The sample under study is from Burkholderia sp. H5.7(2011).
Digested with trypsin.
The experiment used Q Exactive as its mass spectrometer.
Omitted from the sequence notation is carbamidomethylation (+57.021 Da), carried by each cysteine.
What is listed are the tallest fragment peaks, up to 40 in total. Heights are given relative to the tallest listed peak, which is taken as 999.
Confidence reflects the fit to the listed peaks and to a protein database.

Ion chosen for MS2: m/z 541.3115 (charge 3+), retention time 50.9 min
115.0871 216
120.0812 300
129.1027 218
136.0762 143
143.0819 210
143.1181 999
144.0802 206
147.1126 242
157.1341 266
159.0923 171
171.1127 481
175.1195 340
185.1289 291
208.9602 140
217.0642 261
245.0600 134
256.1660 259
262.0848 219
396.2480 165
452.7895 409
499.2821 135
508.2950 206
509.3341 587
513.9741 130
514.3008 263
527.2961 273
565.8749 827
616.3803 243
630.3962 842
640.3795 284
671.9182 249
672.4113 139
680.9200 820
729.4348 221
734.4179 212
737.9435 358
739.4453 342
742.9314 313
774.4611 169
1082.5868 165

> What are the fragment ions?
m/z 136.08: immonium Y
m/z 157.13: int LA-CO
m/z 175.12: y1
m/z 185.13: int LA
m/z 245.06: b2-NH3
m/z 262.08: b2
m/z 396.25: y6^2+
m/z 452.79: y7^2+
m/z 509.33: y8^2+
m/z 565.87: y9^2+
m/z 630.40: y10^2+
m/z 671.92: y11-H2O^2+
m/z 672.41: y11-NH3^2+
m/z 680.92: y11^2+
m/z 729.43: y12-NH3^2+
m/z 737.94: y12^2+
m/z 774.46: y6-NH3

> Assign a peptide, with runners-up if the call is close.
M(+15.99)NTELLLAYLLRR
Probability correct: 0.99

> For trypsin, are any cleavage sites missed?
Yes, 1: after R12.

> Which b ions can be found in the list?
b2.

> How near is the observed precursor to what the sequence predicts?
Using the theoretical m/z of 541.3080, one obtains an error of +6.5 ppm.